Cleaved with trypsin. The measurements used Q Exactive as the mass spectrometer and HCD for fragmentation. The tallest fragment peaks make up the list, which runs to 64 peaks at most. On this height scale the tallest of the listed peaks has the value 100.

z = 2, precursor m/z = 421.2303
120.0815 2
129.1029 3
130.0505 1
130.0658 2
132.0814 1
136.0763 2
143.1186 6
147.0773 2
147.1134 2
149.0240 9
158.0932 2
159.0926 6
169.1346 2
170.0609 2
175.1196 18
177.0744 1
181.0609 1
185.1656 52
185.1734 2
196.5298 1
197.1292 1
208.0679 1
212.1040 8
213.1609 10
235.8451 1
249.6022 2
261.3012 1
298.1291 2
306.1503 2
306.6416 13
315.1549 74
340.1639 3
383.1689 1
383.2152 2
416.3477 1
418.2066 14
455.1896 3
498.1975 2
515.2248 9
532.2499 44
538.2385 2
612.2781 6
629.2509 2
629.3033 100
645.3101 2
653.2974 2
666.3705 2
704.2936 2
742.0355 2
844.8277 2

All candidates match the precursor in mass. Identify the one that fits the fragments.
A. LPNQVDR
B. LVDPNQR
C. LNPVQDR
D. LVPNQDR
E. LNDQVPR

D, LVPNQDR.

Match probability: 98%
Interpreted peaks: 175.1196 = y1, 418.2066 = y3, 532.2499 = y4, 629.3033 = y5, 315.1549 = y5^2+, 213.1609 = b2, 158.0932 = y1-17, 515.2248 = y4-17, 612.2781 = y5-17, 306.1503 = y5-18^2+, 306.6416 = y5-17^2+, 185.1656 = a2, 169.1346 = VP-28 internal, 197.1292 = VP internal, 212.1040 = PN internal, 340.1639 = PNQ internal, 455.1896 = PNQD internal